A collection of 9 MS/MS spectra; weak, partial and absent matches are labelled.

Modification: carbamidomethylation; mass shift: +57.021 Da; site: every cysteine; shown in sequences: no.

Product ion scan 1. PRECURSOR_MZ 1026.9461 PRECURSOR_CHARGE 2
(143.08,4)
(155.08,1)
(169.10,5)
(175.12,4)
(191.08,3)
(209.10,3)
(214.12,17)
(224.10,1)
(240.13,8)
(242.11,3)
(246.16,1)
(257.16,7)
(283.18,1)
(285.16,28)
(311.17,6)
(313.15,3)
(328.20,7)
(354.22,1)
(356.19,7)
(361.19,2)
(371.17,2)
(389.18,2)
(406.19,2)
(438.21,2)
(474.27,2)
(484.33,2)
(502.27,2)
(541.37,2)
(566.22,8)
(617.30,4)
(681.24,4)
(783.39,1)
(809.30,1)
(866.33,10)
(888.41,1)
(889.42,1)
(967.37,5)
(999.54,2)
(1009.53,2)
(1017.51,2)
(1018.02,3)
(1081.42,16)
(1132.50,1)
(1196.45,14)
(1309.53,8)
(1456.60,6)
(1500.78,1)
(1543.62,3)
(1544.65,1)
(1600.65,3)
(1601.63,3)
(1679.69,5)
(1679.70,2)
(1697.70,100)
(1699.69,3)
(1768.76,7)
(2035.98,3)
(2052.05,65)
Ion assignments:
| m/z | ion |
|---|---|
| 175.12 | y1 +R |
| 246.16 | y2 +A |
| 406.19 | y3 +C |
| 566.22 | y4 +C |
| 681.24 | y5 +D |
| 809.30 | y6 +Q |
| 866.33 | y7 +G |
| 967.37 | y8 +T |
| 1081.42 | y9 +N |
| 1196.45 | y10 +D |
| 1309.53 | y11 +L |
| 1456.60 | y12 +F |
| 1543.62 | y13 +S |
| 1600.65 | y14 +G |
| 1697.70 | y15 +P |
| 1768.76 | y16 +A |
| 143.08 | b2 +AA |
| 214.12 | b3 +A |
| 285.16 | b4 +A |
| 356.19 | b5 +A |
| 1679.69 | y15-H2O |
| 257.16 | a4 |
| 328.20 | a5 |
| 155.08 | PG internal |
| 169.10 | AP internal |
| 224.10 | PGS-H2O internal |
| 240.13 | AAP internal |
| 242.11 | PGS internal |
| 311.17 | AAAP internal |
| 313.15 | APGS internal |
| 389.18 | PGSF internal |
| 502.27 | PGSFL internal |
| 617.30 | PGSFLD internal |
Candidate peptides:
#1 AAAAAPGSFLDNTGQDCCAR - secure, 99%
Modified residues: only the fixed ones; Mass error: -0.6 ppm; Share of listed intensity explained: 73%

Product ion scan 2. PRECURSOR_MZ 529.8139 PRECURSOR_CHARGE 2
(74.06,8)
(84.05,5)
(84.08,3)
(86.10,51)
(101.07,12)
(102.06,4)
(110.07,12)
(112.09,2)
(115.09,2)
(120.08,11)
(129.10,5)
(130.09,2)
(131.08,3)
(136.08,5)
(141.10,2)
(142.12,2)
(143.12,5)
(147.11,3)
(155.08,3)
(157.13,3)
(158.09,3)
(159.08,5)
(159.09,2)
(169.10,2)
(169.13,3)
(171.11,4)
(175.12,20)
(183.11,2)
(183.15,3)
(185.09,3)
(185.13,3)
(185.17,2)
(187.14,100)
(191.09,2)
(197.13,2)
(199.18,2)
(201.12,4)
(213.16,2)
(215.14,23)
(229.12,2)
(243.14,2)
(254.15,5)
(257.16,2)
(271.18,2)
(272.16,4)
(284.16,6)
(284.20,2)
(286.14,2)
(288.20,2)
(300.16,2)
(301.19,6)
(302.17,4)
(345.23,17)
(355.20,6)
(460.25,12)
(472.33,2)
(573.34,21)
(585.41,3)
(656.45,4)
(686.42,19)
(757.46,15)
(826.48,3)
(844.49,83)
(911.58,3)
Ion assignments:
| m/z | ion |
|---|---|
| 175.12 | y1 +R |
| 345.23 | y3 +AV |
| 460.25 | y4 +D |
| 573.34 | y5 +L |
| 686.42 | y6 +L |
| 757.46 | y7 +A |
| 844.49 | y8 +S |
| 215.14 | b2 +TL |
| 302.17 | b3 +S |
| 158.09 | y1-NH3 |
| 257.16 | y2-NH3 |
| 826.48 | y8-H2O |
| 197.13 | b2-H2O |
| 284.16 | b3-H2O |
| 355.20 | b4-H2O |
| 74.06 | a1 |
| 187.14 | a2 |
| 131.08 | SA-CO internal |
| 143.12 | AV-CO internal |
| 157.13 | AL-CO internal |
| 159.08 | SA internal |
| 171.11 | AV internal |
| 183.11 | LS-H2O internal |
| 185.13 | AL internal |
| 201.12 | LS internal |
| 229.12 | LD internal |
| 254.15 | LSA-H2O internal |
| 272.16 | LSA internal |
| 300.16 | LDA internal |
| 86.10 | L/I immonium |
| 112.09 | R-NH3 immonium |
Candidate peptides:
#1 TLSALLDAVR - secure, 99%
Modified residues: none; Mass error: +0.1 ppm; Share of listed intensity explained: 79%

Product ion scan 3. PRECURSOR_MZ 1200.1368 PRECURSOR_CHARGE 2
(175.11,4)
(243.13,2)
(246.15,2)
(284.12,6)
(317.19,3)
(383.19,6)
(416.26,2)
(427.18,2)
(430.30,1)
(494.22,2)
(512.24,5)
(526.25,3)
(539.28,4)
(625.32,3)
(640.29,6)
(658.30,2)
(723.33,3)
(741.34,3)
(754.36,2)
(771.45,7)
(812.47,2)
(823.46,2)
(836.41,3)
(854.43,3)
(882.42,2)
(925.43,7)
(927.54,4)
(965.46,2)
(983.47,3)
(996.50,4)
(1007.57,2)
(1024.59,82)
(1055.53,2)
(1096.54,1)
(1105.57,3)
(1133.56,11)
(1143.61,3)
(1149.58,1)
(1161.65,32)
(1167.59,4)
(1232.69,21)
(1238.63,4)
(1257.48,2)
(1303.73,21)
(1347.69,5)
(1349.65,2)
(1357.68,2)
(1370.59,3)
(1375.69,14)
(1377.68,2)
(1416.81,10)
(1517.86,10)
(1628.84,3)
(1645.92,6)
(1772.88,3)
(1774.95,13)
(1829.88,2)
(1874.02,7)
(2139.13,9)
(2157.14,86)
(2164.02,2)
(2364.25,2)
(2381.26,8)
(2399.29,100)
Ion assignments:
| m/z | ion |
|---|---|
| 317.19 | y3 +AAR |
| 416.26 | y4 +V |
| 771.45 | y8 |
| 927.54 | y10 +GV |
| 1024.59 | y11 +P |
| 1161.65 | y12 +H |
| 1232.69 | y13 +A |
| 1303.73 | y14 +A |
| 1416.81 | y15 +L |
| 1517.86 | y16 +T |
| 1645.92 | y17 +Q |
| 823.46 | y17^2 |
| 1774.95 | y18 +E |
| 1874.02 | y19 +V |
| 2157.14 | y22 +PGE |
| 1143.61 | y23^2 +E |
| 526.25 | b5 |
| 625.32 | b6 +V |
| 754.36 | b7 +E |
| 882.42 | b8 +Q |
| 983.47 | b9 +T |
| 1096.54 | b10 +L |
| 1167.59 | b11 +A |
| 1238.63 | b12 +A |
| 1375.69 | b13 +H |
| 1628.84 | b16 +PGV |
| 1007.57 | y11-NH3 |
| 2139.13 | y22-H2O |
| 965.46 | b9-H2O |
| 1149.58 | b11-H2O |
| 1357.68 | b13-H2O |
| 854.43 | a8 |
| 1347.69 | a13 |
| 2399.29 | prec |
| 284.12 | EPG internal |
| 383.19 | PGEV internal |
| 512.24 | PGEVE internal |
| 640.29 | PGEVEQ internal |
Candidate peptides:
#1 IEPGEVEQTLAAHPGVGQAVVAAR - secure, 99%
Modified residues: none; Mass error: -0.6 ppm; Share of listed intensity explained: 86%

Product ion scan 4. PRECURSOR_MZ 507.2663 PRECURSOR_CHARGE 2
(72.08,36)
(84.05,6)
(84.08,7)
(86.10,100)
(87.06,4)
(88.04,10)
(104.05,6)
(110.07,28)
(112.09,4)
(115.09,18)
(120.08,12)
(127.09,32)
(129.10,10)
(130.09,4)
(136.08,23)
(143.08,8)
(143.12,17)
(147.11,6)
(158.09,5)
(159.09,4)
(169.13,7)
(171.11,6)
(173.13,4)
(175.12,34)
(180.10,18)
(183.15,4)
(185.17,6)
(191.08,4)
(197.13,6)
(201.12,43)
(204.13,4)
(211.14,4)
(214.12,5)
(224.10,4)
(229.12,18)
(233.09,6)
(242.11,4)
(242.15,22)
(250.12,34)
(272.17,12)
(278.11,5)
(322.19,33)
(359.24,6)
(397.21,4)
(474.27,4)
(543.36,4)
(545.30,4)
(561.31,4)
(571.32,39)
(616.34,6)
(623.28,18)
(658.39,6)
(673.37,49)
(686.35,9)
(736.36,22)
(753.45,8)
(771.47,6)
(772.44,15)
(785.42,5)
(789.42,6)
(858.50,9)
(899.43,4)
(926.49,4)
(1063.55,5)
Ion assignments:
| m/z | ion |
|---|---|
| 175.12 | y1 +R |
| 474.27 | y4 +VAE |
| 571.32 | y5 +P |
| 686.35 | y6 +D |
| 785.42 | y7 +V |
| 229.12 | b2 +DL |
| 158.09 | y1-NH3 |
| 88.04 | a1 |
| 201.12 | a2 |
| 397.21 | PVAE internal |
| 72.08 | V immonium |
| 84.05 | E-H2O immonium |
| 86.10 | L/I immonium |
| 112.09 | R-NH3 immonium |
Candidate peptides:
#1 DLVDPVAER - secure, 99%
Modified residues: none; Mass error: -0.9 ppm; Share of listed intensity explained: 37%

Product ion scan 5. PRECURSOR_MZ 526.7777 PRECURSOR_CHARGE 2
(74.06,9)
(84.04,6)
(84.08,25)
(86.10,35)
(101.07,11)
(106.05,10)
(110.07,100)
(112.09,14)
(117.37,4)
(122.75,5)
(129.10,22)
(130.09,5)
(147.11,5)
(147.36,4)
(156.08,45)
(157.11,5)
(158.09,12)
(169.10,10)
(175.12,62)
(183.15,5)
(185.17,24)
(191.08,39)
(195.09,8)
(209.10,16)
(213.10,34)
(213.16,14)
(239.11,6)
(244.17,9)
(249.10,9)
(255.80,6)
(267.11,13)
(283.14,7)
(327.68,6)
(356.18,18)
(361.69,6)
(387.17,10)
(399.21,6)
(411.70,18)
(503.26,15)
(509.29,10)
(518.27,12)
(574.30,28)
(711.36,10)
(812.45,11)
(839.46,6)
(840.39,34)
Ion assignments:
| m/z | ion |
|---|---|
| 175.12 | y1 +R |
| 503.26 | y5 |
| 574.30 | y6 +A |
| 711.36 | y7 +H |
| 356.18 | y7^2 |
| 840.39 | y8 +E |
| 213.16 | b2 +LV |
| 157.11 | y1-H2O |
| 158.09 | y1-NH3 |
| 411.70 | y8-H2O^2 |
| 185.17 | a2 |
| 518.27 | prec-NH3^2 |
| 209.10 | HA internal |
| 239.11 | EH-CO internal |
| 249.10 | EH-H2O internal |
| 267.11 | EH internal |
| 84.04 | E-H2O immonium |
| 86.10 | L/I immonium |
| 110.07 | H immonium |
| 112.09 | R-NH3 immonium |
Candidate peptides:
#1 LVEHAGAAER - secure, 99%
Modified residues: none; Mass error: -0.2 ppm; Share of listed intensity explained: 58%

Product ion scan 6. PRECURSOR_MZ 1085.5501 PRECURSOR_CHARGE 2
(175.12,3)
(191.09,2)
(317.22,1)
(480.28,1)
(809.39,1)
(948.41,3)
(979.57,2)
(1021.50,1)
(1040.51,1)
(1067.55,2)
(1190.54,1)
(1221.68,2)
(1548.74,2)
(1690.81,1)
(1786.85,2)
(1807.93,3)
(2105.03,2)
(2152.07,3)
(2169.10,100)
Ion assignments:
| m/z | ion |
|---|---|
| 317.22 | y3 +GLK |
| 480.28 | y4 +Y |
| 809.39 | b7 |
| 1548.74 | b15 |
| 1690.81 | b17 +AA |
Candidate peptides:
#1 FAFTADRPTGNEGLAAAYGLK - uncertain, 60%
#2 something unlisted - uncertain, 40%

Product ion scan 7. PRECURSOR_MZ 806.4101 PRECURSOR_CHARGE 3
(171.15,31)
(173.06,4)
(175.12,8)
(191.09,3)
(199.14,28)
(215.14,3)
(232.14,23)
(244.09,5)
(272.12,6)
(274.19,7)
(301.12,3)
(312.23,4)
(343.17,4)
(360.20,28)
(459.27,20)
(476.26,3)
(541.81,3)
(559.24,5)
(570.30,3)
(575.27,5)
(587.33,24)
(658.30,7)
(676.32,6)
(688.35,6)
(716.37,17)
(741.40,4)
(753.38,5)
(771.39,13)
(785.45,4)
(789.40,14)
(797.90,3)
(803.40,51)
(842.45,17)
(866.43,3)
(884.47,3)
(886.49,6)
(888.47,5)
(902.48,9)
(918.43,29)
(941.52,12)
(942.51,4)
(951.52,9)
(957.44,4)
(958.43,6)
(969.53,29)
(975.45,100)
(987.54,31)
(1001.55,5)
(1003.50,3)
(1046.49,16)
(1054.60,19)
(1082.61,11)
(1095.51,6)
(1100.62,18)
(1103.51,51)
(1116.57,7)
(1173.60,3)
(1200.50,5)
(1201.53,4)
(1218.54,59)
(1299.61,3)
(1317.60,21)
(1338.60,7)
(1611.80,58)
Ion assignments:
| m/z | ion |
|---|---|
| 175.12 | y1 +R |
| 232.14 | y2 +G |
| 360.20 | y3 +Q |
| 459.27 | y4 +V |
| 587.33 | y5 +Q |
| 716.37 | y6 +E |
| 803.40 | y7 +S |
| 918.43 | y8 +D |
| 975.45 | y9 +G |
| 1046.49 | y10 +A |
| 1103.51 | y11 +G |
| 1218.54 | y12 +D |
| 1317.60 | y13 +V |
| 199.14 | b2 +VV |
| 312.23 | b3 +I |
| 785.45 | b7 |
| 886.49 | b8 +T |
| 987.54 | b9 +T |
| 1100.62 | b10 +I |
| 570.30 | y5-NH3 |
| 957.44 | y9-H2O |
| 958.43 | y9-NH3 |
| 969.53 | b9-H2O |
| 1082.61 | b10-H2O |
| 541.81 | b10-H2O^2 |
| 741.40 | b15-H2O^2 |
| 171.15 | a2 |
| 173.06 | DG internal |
| 215.14 | IT internal |
| 244.09 | DGA internal |
| 272.12 | VDG internal |
| 301.12 | DGAG internal |
Candidate peptides:
#1 VVITKDETTIVDGAGDSEQVQGR - secure, 99%
Modified residues: none; Mass error: +0.1 ppm; Share of listed intensity explained: 71%

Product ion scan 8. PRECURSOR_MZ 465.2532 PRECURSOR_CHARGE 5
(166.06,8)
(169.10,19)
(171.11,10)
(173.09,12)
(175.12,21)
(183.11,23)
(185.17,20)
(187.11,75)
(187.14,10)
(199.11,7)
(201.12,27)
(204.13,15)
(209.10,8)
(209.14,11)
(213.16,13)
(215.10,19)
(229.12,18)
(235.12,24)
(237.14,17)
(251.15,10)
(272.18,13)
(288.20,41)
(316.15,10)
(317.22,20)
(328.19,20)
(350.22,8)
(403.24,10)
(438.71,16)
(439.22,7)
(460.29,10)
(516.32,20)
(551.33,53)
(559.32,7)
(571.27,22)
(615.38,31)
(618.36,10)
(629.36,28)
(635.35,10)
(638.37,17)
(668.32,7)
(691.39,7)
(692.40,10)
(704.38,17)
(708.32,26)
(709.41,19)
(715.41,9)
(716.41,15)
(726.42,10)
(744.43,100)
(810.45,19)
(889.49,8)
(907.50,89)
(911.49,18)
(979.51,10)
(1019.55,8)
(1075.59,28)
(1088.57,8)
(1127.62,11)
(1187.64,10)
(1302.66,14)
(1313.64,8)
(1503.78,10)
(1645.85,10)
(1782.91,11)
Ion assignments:
| m/z | ion |
|---|---|
| 204.13 | y2 +GK |
| 317.22 | y3 +I |
| 551.33 | y5 +PH |
| 638.37 | y6 +S |
| 709.41 | y7 +A |
| 237.14 | y7^3 |
| 810.45 | y8 +T |
| 907.50 | y9 +P |
| 1075.59 | y11 +PA |
| 1503.78 | y15 |
| 1645.85 | y17 +AA |
| 1782.91 | y18 +H |
| 229.12 | b2 +LD |
| 328.19 | b3 +V |
| 1088.57 | b22^2 |
| 187.11 | y2-NH3 |
| 691.39 | y7-H2O |
| 889.49 | y9-H2O |
| 201.12 | a2 |
| 350.22 | LVH internal |
Candidate peptides:
#1 LDVLVHAAGSFHPAPTASPHIGK - secure, 99%
Modified residues: none; Mass error: +0.7 ppm; Share of listed intensity explained: 40%

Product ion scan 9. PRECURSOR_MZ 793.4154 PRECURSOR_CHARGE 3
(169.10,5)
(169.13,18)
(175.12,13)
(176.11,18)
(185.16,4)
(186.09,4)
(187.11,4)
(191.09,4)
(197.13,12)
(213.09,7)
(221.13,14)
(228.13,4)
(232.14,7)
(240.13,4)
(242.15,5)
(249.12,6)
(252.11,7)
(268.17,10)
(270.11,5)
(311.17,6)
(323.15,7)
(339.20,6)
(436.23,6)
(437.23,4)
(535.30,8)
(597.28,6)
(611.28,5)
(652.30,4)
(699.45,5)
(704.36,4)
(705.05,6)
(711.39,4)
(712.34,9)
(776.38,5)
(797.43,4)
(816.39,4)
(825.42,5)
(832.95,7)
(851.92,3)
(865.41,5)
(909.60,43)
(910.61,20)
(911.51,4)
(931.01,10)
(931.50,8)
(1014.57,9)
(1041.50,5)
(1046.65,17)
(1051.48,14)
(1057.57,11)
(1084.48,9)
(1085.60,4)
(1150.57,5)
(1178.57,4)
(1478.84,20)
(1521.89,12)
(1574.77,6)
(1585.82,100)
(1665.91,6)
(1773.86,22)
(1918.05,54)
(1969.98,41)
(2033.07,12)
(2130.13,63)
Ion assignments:
| m/z | ion |
|---|---|
| 175.12 | y1 +R |
| 232.14 | y2 +G |
| 699.45 | y6 |
| 909.60 | y8 +PL |
| 1046.65 | y9 +H |
| 1478.84 | y13 |
| 797.43 | y14^2 +D |
| 832.95 | y15^2 +A |
| 931.01 | y17^2 +PV |
| 1918.05 | y18 +G |
| 2033.07 | y19 +D |
| 2130.13 | y20 +P |
| 249.12 | b2 +FT |
| 221.13 | a2 |
| 268.17 | PVA internal |
| 270.11 | PDG internal |
Candidate peptides:
#1 FTPDGPVADHSAHHPLLLQLGR - secure, 99%
Modified residues: none; Mass error: -2.0 ppm; Share of listed intensity explained: 38%

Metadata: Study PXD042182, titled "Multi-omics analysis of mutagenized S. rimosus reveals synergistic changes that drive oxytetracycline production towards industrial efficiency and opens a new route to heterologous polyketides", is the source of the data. The sample under study is from Streptomyces rimosus subsp. rimosus. The proteins were cleaved with trypsin. Mass spectrometer used: Q Exactive HF. Peaks come from MaxQuant's processed lists, in which most multiply charged fragments are given as 1+.